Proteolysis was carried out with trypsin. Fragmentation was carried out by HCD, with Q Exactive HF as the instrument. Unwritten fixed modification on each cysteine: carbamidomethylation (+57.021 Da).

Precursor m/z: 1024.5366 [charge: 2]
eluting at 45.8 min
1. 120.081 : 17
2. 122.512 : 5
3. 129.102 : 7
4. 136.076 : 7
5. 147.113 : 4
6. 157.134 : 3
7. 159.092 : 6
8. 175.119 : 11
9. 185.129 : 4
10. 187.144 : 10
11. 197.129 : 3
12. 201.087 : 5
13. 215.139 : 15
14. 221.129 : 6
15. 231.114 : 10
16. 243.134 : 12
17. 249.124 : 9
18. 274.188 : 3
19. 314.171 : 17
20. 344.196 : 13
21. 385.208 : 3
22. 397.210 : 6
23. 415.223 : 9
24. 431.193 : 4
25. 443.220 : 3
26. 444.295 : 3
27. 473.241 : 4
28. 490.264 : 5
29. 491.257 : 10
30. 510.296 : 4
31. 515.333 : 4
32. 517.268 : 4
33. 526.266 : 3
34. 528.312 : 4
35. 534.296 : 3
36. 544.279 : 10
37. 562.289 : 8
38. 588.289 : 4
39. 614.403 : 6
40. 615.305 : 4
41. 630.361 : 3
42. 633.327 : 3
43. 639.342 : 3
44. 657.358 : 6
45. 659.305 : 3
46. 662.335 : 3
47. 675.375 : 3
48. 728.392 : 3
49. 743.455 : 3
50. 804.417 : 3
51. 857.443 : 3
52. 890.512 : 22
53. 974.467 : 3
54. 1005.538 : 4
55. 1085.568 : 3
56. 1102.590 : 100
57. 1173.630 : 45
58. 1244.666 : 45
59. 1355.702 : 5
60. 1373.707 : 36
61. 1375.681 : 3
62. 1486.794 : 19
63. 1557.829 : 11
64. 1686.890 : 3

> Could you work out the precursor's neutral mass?
Take the m/z, subtract 1.00728, multiply what remains by 2, and you get 2047.059 Da.

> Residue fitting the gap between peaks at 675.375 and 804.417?
The step is 129.042; glutamate (E) has residue mass 129.043 and matches it.

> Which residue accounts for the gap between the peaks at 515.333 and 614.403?
Gap 99.070: valine (V), residue mass 99.068.

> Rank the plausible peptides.
FTLEALEAAPDFEVAGIVR 99%

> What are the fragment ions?
F immonium	120.081
int(AL-CO)	157.134
y1	175.119
int(AL)	185.129
int(TL-CO)	187.144
int(TL-H2O)	197.129
int(EA)	201.087
int(TL)	215.139
a2	221.129
b2-H2O	231.114
int(LE)	243.134
b2	249.124
y2	274.188
int(LEA)	314.171
b3-H2O	344.196
int(ALEA)	385.208
int(TLEA)	415.223
int(APDF)	431.193
y4	444.295
b4-H2O	473.241
b4	491.257
y5	515.333
a5	534.296
b5-H2O	544.279
b5	562.289
y6	614.403
b6-H2O	657.358
int(PDFEVA)	659.305
b6	675.375
b7	804.417
b8-H2O	857.443
y8	890.512
y9	1005.538
y10-NH3	1085.568
y10	1102.590
y11	1173.630
y12	1244.666
y13-H2O	1355.702
y13	1373.707
y14	1486.794
y15	1557.829
y16	1686.890

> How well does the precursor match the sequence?
m/z calculated: 1024.5386. Resulting error: -1.9 ppm.

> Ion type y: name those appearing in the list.
y1, y2, y4, y5, y6, y8, y9, y10, y11, y12, y13, y14, y15 and y16.

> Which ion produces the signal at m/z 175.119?
You are looking at y1 at m/z 175.119, which corresponds to the last residue (R), charge 1+.

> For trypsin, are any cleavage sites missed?
It has none.